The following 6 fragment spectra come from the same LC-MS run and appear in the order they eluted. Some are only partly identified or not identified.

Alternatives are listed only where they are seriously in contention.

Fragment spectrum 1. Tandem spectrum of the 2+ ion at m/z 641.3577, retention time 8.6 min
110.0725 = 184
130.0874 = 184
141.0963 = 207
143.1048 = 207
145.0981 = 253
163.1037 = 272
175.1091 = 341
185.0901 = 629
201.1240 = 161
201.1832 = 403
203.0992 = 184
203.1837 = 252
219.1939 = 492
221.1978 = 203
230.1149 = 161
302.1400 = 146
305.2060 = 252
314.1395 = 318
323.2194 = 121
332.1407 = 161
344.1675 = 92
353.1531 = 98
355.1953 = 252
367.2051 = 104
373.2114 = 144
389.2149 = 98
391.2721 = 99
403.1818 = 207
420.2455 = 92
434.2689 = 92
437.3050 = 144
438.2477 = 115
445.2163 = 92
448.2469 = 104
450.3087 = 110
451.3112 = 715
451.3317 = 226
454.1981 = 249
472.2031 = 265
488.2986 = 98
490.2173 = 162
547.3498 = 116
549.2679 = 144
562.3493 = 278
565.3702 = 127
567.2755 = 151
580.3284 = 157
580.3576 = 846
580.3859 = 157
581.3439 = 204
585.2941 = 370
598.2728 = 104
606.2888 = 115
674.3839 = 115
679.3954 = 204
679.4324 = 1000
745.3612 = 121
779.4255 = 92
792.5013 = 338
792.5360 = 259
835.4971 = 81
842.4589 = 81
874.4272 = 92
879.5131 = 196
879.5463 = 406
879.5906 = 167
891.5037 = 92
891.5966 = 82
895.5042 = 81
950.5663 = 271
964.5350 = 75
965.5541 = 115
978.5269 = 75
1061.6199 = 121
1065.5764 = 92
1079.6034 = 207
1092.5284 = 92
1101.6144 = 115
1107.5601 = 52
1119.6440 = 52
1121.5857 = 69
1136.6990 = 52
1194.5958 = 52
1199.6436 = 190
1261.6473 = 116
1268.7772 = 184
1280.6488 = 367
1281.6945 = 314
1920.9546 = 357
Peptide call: TTEASLVEK[iTRAQ8plex] - 0.99
PTMs: an iTRAQ 8-plex tag on K9; Molecular formula: C48[13C]7H96N13[15N]O20; Neutral mass: 1280.701 Da; Order not shown by the fragments: none
Fragment matches:
a2	175.11
b2-H2O	185.09
b2	203.10
cleaved tag	305.21
b3-H2O	314.14
b3	332.14
b4	403.18
y1	451.31
b5-H2O	472.20
b5	490.22
y2-H2O	562.35
y2	580.36
b6-H2O	585.29
y3	679.43
y4	792.50
y5	879.55
y6	950.57
y7-H2O	1061.62
y7	1079.60
prec	1281.69

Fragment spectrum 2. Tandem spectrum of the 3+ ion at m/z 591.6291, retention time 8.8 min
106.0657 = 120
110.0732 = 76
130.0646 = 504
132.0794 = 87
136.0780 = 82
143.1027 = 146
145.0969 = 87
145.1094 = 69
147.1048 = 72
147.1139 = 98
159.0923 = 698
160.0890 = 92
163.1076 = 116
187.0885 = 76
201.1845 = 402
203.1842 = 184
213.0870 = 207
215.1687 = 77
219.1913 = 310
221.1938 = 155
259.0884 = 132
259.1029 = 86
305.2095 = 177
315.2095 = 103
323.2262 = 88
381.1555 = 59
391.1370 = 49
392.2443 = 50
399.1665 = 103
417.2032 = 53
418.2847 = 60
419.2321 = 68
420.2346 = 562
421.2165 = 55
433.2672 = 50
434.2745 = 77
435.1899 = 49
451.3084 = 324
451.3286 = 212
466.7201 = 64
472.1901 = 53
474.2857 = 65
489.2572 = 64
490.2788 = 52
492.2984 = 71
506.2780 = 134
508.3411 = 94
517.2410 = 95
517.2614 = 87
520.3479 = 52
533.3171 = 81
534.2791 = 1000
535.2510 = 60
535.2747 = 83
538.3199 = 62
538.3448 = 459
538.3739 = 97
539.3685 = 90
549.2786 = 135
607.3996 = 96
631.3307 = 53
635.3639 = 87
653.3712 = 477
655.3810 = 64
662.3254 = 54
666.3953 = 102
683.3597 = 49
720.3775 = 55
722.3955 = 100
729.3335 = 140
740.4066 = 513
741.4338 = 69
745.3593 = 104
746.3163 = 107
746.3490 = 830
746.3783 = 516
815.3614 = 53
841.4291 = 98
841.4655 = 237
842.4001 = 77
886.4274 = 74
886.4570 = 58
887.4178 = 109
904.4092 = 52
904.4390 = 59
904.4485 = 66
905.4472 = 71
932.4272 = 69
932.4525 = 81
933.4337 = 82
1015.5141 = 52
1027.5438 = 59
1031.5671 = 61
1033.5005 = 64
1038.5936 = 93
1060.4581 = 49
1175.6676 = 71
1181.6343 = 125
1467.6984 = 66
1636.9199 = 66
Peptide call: [iTRAQ8plex]-DNPN[Deamidated]WTSDSK[iTRAQ8plex] - 0.99
PTMs: an iTRAQ 8-plex tag on the N-terminus, deamidation on N4 and an iTRAQ 8-plex tag on K10; Molecular formula: C62[13C]14H117N19[15N]2O27; Neutral mass: 1771.865 Da; Order not shown by the fragments: none
Fragment matches:
immonium W	159.09
cleaved tag	305.21
a1	392.24
int. PN[Deamidated]W	399.17
b1	420.23
y1	451.31
a2	506.28
b2-NH3	517.26
y2-H2O	520.35
b2	534.28
y2	538.34
b3	631.33
y3-H2O	635.36
y3	653.37
y4-H2O	722.40
b4-NH3	729.33
y4	740.41
b4	746.35
y5	841.47
a5	904.44
b5	932.45
y6	1027.54
b6	1033.50

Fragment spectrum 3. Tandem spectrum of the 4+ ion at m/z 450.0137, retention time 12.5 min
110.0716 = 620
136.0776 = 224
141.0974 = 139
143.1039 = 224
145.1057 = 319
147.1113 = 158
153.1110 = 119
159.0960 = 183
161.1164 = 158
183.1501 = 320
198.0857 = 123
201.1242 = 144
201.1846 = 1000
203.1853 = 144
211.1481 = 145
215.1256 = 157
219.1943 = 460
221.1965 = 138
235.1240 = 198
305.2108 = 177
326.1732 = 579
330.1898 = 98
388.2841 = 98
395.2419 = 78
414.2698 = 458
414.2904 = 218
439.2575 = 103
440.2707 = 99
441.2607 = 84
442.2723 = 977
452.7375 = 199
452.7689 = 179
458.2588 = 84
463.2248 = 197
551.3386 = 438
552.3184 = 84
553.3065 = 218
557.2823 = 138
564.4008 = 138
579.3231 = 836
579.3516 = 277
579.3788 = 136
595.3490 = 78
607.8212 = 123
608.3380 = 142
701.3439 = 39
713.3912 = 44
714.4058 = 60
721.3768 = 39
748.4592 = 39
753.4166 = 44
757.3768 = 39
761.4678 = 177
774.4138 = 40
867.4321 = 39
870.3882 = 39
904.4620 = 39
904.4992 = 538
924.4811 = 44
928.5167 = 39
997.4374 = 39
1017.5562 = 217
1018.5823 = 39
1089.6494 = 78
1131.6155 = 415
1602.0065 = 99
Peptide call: [iTRAQ8plex]-HHPLDLNTLK[iTRAQ8plex] via the M+1 peak - 0.50; else [iTRAQ8plex]-HHPLDLN[Deamidated]TLK[iTRAQ8plex] - 0.45
Neutral mass: 1796.026 Da (M+1 peak)
Fragment matches, assuming the first:
immonium H	110.07
cleaved tag	305.21
int. PLD	326.17
b4²⁺	395.24
a1	414.27
int. PLDL	439.26
b1	442.27
a2	551.34
y2	564.40
b2	579.32
b8-H2O²⁺	607.82
y4-H2O	761.47
b5	904.50
b7	1131.62

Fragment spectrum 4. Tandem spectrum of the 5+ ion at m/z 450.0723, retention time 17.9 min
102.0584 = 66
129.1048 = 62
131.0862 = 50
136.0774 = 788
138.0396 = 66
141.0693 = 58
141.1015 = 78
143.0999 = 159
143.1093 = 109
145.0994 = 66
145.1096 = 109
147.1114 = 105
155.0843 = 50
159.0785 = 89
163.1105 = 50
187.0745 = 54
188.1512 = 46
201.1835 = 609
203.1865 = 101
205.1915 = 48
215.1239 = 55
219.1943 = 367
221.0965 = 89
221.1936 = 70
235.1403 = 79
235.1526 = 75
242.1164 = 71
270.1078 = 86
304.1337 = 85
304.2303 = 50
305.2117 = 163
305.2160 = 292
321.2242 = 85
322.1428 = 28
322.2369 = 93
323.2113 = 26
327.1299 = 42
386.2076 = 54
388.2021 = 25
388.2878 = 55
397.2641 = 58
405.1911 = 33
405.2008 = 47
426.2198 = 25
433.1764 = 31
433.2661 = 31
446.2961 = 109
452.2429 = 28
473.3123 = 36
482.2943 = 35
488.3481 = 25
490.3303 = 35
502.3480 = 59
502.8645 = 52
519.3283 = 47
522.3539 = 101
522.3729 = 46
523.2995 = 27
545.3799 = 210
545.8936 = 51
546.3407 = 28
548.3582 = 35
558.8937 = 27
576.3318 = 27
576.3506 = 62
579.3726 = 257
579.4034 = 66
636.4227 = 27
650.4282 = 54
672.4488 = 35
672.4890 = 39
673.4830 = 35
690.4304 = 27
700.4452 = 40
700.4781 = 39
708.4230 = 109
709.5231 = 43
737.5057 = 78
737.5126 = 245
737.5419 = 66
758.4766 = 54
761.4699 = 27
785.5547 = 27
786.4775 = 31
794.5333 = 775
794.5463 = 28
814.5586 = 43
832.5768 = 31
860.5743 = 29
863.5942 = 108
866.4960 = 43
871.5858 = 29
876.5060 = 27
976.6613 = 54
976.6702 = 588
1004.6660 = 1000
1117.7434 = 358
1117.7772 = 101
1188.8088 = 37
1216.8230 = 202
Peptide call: [iTRAQ8plex]-K[iTRAQ8plex]GPLIVYGTEGAK[iTRAQ8plex] via the M+1 peak - 0.99
PTMs: an iTRAQ 8-plex tag on the N-terminus, an iTRAQ 8-plex tag on K1 and an iTRAQ 8-plex tag on K13; Molecular formula: C82[13C]21H173N24[15N]3O27; Neutral mass: 2245.325 Da (M+1 peak); Order not shown by the fragments: G8-T9, A12-K13
Fragment matches:
immonium Y	136.08
cleaved tag	305.21
b3²⁺	446.30
y2	522.35
y3	579.37
y4	708.42
a1	709.52
b1	737.51
b2	794.53
a3	863.59
y6	866.50
a4	976.67
b4	1004.67
b5	1117.74
b6	1216.82

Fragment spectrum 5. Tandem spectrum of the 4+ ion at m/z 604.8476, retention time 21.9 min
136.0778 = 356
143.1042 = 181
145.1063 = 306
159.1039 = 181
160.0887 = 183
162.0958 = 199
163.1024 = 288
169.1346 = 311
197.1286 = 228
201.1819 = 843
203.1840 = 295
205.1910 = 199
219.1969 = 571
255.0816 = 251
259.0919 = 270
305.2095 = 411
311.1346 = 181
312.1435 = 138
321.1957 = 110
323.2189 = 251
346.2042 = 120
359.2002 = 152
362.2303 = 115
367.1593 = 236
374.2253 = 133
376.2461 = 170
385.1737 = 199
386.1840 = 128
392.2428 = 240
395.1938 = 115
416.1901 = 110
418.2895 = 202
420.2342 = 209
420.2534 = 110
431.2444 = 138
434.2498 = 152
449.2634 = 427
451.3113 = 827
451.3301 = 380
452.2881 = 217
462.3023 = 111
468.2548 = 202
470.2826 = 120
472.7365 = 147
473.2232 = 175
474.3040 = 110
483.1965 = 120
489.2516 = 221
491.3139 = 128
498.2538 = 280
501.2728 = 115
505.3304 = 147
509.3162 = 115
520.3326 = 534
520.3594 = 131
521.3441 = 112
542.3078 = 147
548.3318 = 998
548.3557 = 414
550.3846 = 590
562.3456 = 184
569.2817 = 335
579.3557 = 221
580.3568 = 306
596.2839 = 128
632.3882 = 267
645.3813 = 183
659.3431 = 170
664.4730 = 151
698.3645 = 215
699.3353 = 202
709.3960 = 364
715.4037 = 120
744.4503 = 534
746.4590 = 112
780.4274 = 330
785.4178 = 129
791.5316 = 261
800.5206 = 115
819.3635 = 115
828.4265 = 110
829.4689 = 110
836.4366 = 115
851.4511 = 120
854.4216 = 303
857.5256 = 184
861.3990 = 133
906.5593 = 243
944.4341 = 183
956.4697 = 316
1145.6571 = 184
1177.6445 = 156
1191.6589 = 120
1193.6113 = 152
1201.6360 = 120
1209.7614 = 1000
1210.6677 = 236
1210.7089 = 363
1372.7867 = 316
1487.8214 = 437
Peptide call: [iTRAQ8plex]-SGVPVIADGGISNSGHIVK[iTRAQ8plex] via the M+1 peak - 0.95
PTMs: an iTRAQ 8-plex tag on the N-terminus and an iTRAQ 8-plex tag on K19; Molecular formula: C92[13C]14H179N29[15N]2O32; Neutral mass: 2415.361 Da (M+1 peak); Order not shown by the fragments: S12-G15, H16-I17
Fragment matches:
cleaved tag	305.21
b1	392.24
y9³⁺	420.25
b2	449.26
y1	451.31
a3	520.33
b3	548.33
y2	550.38
b4	645.38
b5	744.45
y4	800.52
b6	857.53
y8	1145.66
y11	1372.79
y12	1487.82

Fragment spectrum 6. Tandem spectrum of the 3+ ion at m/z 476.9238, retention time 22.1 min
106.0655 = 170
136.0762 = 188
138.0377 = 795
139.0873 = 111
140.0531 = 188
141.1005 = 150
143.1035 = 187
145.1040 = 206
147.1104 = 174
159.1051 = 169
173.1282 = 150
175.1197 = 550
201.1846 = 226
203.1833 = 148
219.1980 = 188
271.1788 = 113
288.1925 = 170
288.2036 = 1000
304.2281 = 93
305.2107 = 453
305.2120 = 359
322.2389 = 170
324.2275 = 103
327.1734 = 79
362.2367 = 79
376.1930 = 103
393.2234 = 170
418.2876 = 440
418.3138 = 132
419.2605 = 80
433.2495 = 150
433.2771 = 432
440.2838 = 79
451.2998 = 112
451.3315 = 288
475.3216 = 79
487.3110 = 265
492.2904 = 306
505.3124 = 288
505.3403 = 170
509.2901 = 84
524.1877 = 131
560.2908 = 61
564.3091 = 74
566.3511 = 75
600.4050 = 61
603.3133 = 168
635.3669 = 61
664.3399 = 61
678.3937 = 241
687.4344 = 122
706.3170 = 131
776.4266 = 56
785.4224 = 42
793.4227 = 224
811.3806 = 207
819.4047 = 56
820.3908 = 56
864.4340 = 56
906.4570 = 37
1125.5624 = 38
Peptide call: [iTRAQ8plex]-QMADSVVFAR via the M+1 peak - 0.99
PTMs: an iTRAQ 8-plex tag on the N-terminus; Molecular formula: C55[13C]7H102N17[15N]O18S; Neutral mass: 1427.750 Da (M+1 peak); Order not shown by the fragments: S5-V6, F8-A9
Fragment matches:
y1	175.12
cleaved tag	305.21
y3-NH3	376.19
y3	393.22
b1	433.28
y4	492.29
b2	564.31
y6	678.39
y7	793.42
b5-H2O	819.40
b5-NH3	820.39

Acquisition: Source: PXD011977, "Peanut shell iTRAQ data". Organism of origin: Arachis hypogaea. Experimental condition: run type: fraction series; material: shell; extract: high-pH reversed-phase peptide fraction; itraq channels: mixed treatment conditions. Proteolysis: trypsin. Source instrument: TripleTOF 5600.